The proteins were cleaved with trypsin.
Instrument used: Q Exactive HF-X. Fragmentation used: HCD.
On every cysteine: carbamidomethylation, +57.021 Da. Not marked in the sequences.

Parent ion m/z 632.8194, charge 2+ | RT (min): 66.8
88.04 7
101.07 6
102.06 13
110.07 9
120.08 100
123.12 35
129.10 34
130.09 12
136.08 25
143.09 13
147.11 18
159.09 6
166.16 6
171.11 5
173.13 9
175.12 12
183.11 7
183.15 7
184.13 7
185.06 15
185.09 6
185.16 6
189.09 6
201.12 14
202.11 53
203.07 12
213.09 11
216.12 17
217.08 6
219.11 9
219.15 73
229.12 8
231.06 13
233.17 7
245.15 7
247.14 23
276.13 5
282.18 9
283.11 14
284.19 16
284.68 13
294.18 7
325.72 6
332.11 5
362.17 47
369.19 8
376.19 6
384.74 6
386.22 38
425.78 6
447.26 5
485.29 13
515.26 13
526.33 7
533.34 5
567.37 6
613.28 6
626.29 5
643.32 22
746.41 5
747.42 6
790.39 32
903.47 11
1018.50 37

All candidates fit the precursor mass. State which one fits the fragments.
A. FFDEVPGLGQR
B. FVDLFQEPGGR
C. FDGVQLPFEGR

FVDLFQEPGGR (B). Matched b and y ions: 1 for A, 9 for B and 1 for C.

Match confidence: 0.99
Fragment annotation:
- imm F, 120.08
- a2, 219.15
- b3, 362.17
- y4, 386.22
- y9, 1018.50
- y7, 790.39
- b2, 247.14
- y6, 643.32
- int DL-CO, 201.12
- imm E, 102.06
- y5, 515.26
- y1, 175.12
- y8, 903.47
- y4-NH3, 369.19
- int DL, 229.12
- imm D, 88.04
- imm Q, 101.07
- int DLF, 376.19
- int FQ, 276.13
- y6-NH3, 626.29